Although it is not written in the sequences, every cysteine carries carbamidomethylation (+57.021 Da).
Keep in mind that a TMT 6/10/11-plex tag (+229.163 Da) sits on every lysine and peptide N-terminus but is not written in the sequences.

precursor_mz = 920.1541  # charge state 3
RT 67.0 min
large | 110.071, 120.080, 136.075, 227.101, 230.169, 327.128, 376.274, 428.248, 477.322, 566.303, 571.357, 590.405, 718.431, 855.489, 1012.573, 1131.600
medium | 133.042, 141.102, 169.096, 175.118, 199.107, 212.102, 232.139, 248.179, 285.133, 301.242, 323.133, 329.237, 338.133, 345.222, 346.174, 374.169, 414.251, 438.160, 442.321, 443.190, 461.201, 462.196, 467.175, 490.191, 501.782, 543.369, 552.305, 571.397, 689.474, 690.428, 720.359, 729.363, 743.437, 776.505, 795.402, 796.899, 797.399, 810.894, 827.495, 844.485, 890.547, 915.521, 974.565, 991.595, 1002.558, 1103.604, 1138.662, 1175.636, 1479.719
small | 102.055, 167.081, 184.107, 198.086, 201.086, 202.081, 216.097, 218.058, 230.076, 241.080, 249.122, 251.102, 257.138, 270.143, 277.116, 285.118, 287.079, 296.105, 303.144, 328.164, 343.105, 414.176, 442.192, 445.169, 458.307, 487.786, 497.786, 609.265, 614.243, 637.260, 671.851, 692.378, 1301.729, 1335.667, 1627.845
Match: VLEFHFEPNDYFTNSVLTK (confidence 99%)
Precursor error: -0.5 ppm
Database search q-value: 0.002
From protein: Nucleosome assembly protein 1-like 4 (NAP1L4, Q99733)
Protein positions: 205-223
Neutral mass: 2757.440 Da
Order taken from the database: E3-F4, P8-N9
Annotation:
imm(H): 110.071
b4: 718.431
b5²⁺: 428.248
y3: 590.405
y2: 477.322
EP internal: 227.101
PND internal: 327.128
imm(F): 120.080
b5: 855.489
imm(Y): 136.075
intact tag: 230.169
b7²⁺: 566.303
y1: 376.274
b7: 1131.600
b10²⁺: 729.363
y5: 776.505
y4: 689.474
y7: 991.595
b6: 1002.558
y6: 890.547
a5: 827.495
b6²⁺: 501.782
PN internal: 212.102
b1: 329.237
EP-CO internal: 199.107
FEP internal: 374.169
b2: 442.321
PNDY internal: 490.191
y7-NH3: 974.565
y8: 1138.662
FH internal: 285.133
a7: 1103.604
b11²⁺: 810.894
a1: 301.242
a3: 543.369
b10-H2O²⁺: 720.359
ND internal: 230.076
y7-NH3²⁺: 487.786
imm(E): 102.055
EFH internal: 414.176
TN-H2O internal: 198.086
FH-CO internal: 257.138
FT internal: 249.122
b9²⁺: 671.851
PNDYF internal: 637.260
NS internal: 202.081
y9: 1301.729
PN-CO internal: 184.107
TN internal: 216.097
y12: 1627.845
EF internal: 277.116

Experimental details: This one is from Homo sapiens. Conditions of this sample: strain: A549; material: cells; time: 3 days after transfection; medium: DMEM with 10% fetal calf serum; mixed conditions: siControl and siKMT9alpha knock-down, 4 replicates each. The sample was digested using trypsin. The instrument in this experiment was Q Exactive; ions were fragmented by HCD.